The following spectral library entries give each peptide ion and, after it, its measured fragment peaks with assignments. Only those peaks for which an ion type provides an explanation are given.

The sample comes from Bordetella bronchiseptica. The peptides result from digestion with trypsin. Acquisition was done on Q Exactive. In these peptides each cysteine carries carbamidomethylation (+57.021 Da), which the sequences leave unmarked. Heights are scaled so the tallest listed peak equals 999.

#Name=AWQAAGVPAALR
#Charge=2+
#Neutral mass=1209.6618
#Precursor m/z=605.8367
      mass    rel_int        ion
  101.0712        772 immonium Q
  159.0912        573 immonium W
  175.1182        999         y1
  200.1025        278 internal AAG
  228.1343        169 internal AGV
  230.1280        306         a2
  240.1324        256 internal PAA
  258.1225        513         b2
  288.2017        185         y2
  353.2171        155 internal PAAL
  386.1801        240         b3
  510.3055        168      y5-17
  527.3261        641         y5
  754.4551        653         y8
  825.4923        552         y9
  953.5421        227        y10
Match probability: 99%

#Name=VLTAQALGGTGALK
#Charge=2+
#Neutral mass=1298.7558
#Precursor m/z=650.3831
      mass    rel_int        ion
  101.0712        287 immonium Q
  129.0656         35 internal GA
  129.1022        129      y1-18
  130.0862        115      y1-17
  145.0970        180 internal TA-28
  147.1126        203         y1
  155.0812         82 internal TA-18
  157.1334         28 internal AL-28
  171.1124         32 internal LG
  172.1067         46 internal AQ-28
  173.0918        207 internal TA
  185.1284         25 internal AL
  185.1646        999         a2
  187.1436         43 internal LT-28
  197.1281         85 internal LT-18
  200.1026        203 internal AQ
  213.1593        743         b2
  215.1386        127 internal LT
  230.1132         37 internal TGA
  242.1489         32 internal ALG
  242.1858         27      y2-18
  260.1963        160         y2
  268.1648         90 internal LTA-18
  271.1395         97 internal AQA
  283.1394         50 internal TAQ-18
  286.1759         29 internal LTA
  287.1335         29 internal GTGA
  296.1958        309      b3-18
  299.1693         31 internal ALGG
  301.1501        164 internal TAQ
  313.1869         48 internal QAL
  314.2067        249         b3
  331.2330         56         y3
  367.2342        149      b4-18
  372.1855        136 internal TAQA
  385.2442         46         b4
  388.2549        168         y4
  414.2340         48 internal LTAQ
  449.2599         69   y10-18^2
  485.2728         50   y11-17^2
  489.3015        101         y5
  495.2926         36      b5-18
  513.3020         35         b5
  546.3234        183         y6
  567.3157         26      b6-17
  584.3384         33         b6
  585.3352         50      y7-18
  603.3449        818         y7
  716.4284        508         y8
  787.4654        591         y9
  897.5103         52     y10-18
  898.4992        246     y10-17
  915.5231        243        y10
  986.5607        255        y11
 1069.5979         45     y12-18
 1087.6090        345        y12
Match probability: 99%